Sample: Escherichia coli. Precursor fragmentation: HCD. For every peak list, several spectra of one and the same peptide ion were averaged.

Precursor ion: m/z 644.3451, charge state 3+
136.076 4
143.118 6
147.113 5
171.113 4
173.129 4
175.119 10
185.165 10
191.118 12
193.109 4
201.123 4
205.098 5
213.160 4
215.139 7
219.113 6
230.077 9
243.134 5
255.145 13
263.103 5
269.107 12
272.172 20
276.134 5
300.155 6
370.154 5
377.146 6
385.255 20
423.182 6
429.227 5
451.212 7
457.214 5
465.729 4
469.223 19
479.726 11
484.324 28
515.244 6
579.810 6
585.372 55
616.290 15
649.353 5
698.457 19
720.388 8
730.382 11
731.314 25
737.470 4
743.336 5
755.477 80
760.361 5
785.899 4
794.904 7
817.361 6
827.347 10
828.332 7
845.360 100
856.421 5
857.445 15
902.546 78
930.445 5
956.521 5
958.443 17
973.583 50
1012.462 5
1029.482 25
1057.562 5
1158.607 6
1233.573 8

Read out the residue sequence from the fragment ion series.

The precursor, m/z 644.3451 with charge state 3+, has neutral mass 1930.013 Da.

y ladder, starting at 19.018 for water plus a proton, read from the C-terminus:
y1 175.119: +156.101 = R
y2 272.172: +97.053 = P
y3 385.255: +113.083 = L/I
y4 484.324: +99.069 = V
y5 585.372: +101.048 = T
y6 698.457: +113.085 = L/I
y7 755.477: +57.020 = G
y8 902.546: +147.069 = F
y9 973.583: +71.037 = A
Intact peptide (MH+) less the final y ion: 957.44 = an unassigned stretch

We read the b series from the N-terminus, starting from a proton (1.007):
b2 269.107: +268.100 = a mass that would fit H + M
b3 370.154: +101.047 = T
b4 469.223: +99.069 = V
b5 616.290: +147.067 = F
b6 731.314: +115.024 = D
b7 845.360: +114.046 = N
b8 958.443: +113.083 = L/I
b9 1029.482: +71.039 = A
b11 1233.573: +204.091 = a mass that would fit F + G

From these steps alone: {268.100}TVFDNLAFGLTVLPR. Each L may be isoleucine.

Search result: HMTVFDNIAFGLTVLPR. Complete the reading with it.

268.100 Da is HM, whose residues add up to 268.099.
The whole peptide comes to 1930.013 Da, against 1930.013 measured.

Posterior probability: 0.99
Assignments: 143.118 int(GL-CO); 171.113 int(GL); 173.129 int(TV-CO); 175.119 y1; 185.165 int(VL-CO); 191.118 int(AF-CO); 201.123 int(TV); 205.098 int(FG); 213.160 int(VL); 215.139 int(LT); 219.113 int(AF); 230.077 int(DN); 255.145 y2-NH3; 263.103 int(FD); 269.107 b2; 272.172 y2; 276.134 int(AFG); 370.154 b3; 377.146 int(FDN); 385.255 y3; 423.182 b7^2; 451.212 b4-H2O; 469.223 b4; 479.726 b8^2; 484.324 y4; 515.244 b9^2; 585.372 y5; 616.290 b5; 698.457 y6; 731.314 b6; 737.470 y7-H2O; 755.477 y7; 817.361 a7; 827.347 b7-H2O; 828.332 b7-NH3; 845.360 b7; 902.546 y8; 930.445 a8; 958.443 b8; 973.583 y9; 1012.462 b9-NH3; 1029.482 b9; 1233.573 b11